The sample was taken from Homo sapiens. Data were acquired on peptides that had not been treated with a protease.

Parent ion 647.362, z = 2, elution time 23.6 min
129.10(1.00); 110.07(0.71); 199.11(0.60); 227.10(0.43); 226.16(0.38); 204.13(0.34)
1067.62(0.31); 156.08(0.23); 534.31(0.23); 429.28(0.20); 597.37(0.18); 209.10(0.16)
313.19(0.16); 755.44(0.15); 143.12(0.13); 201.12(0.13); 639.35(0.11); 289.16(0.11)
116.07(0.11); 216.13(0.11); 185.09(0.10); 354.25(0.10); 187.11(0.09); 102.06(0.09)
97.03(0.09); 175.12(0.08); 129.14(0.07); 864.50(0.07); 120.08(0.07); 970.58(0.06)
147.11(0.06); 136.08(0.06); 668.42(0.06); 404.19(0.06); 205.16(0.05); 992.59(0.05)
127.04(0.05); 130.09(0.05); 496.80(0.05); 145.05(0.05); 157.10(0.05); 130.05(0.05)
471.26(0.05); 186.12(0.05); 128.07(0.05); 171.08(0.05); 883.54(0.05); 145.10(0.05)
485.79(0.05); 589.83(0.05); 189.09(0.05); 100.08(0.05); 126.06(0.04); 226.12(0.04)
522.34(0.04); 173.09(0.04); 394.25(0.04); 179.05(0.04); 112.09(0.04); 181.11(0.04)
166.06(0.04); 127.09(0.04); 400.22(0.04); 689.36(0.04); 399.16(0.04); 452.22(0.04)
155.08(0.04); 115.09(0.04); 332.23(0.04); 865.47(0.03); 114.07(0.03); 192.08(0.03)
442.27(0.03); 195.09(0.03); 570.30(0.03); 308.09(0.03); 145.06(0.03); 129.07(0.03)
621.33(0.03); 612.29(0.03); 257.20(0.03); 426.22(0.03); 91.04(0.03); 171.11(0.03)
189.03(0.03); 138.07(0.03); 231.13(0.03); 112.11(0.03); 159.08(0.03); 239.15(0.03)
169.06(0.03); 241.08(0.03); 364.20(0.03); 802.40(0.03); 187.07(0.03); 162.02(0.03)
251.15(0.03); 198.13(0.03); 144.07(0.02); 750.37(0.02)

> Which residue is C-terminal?
G (glycine).

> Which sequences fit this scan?
PEPSKSAPAPKKG [99%]

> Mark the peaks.
imm. E (102.06), y2-18 (186.12), y2-17 (187.11), a2 (199.11), y2 (204.13), b2 (227.10), PSK internal (313.19), y3 (332.23), PKK internal (354.25), PAPK internal (394.25), PSKS internal (400.22), y4 (429.28), y9^2 (442.27), PSKSA internal (471.26), y10^2 (485.79), PAPKK internal (522.34), y11^2 (534.31), y12-18^2 (589.83), y6 (597.37), y8 (755.44), y9 (883.54), y10 (970.58), y11 (1067.62)

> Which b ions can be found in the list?
b2.

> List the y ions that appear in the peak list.
y2, y3, y4, y6, y8, y9, y10 and y11.

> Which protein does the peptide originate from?
Histone H2B type 1-N (H2BC15, Q99877), residues 2 to 14 (not unique: other genes encoding it, 1).

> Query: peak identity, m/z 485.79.
m/z 485.79 is labelled y10^2, which refers to the last 10 residues (SKSAPAPKKG), charge 2+.